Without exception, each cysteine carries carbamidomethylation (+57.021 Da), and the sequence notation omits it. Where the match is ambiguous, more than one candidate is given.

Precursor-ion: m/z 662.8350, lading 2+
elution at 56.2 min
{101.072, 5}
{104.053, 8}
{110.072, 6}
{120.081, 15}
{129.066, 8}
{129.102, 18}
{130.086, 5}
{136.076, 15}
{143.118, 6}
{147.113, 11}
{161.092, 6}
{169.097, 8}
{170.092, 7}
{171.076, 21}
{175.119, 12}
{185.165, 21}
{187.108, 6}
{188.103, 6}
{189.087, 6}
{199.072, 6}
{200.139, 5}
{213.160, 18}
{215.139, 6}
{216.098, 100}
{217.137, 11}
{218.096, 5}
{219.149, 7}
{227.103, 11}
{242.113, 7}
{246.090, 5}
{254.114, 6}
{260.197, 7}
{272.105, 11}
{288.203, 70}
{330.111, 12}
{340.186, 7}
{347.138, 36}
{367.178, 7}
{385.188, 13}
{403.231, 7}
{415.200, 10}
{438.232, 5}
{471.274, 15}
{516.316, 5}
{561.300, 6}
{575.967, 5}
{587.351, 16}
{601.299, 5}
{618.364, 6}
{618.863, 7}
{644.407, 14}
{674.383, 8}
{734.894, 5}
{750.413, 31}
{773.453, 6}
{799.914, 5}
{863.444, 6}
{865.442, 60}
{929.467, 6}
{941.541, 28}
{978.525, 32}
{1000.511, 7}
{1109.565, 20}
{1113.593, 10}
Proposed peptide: TNMIDYAIDIR
Confidence: high, 99%
Molecular formula: C57H93N15O19S
Taxon: Psylliodes chrysocephalus
Order taken from the database: T1-N2
Peak identities: imm M at 104.053, imm Y at 136.076, y1+ at 175.119, a2+ at 188.103, b2-NH3+ at 199.072, b2+ at 216.098, int NM-CO at 218.096, int NM at 246.090, y2+ at 288.203, b3-NH3+ at 330.111, b3+ at 347.138, y3+ at 403.231, y4+ at 516.316, y5+ at 587.351, y6+ at 750.413, y7+ at 865.442, y8+ at 978.525, y9+ at 1109.565

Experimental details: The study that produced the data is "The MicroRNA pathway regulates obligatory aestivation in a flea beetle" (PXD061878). Organism: Psylliodes chrysocephalus. Recorded for this sample: material: whole body, adult females (pool of 4). Enzyme used for proteolysis: trypsin. The peptide ions were fragmented by HCD; the mass spectrometer was Q Exactive.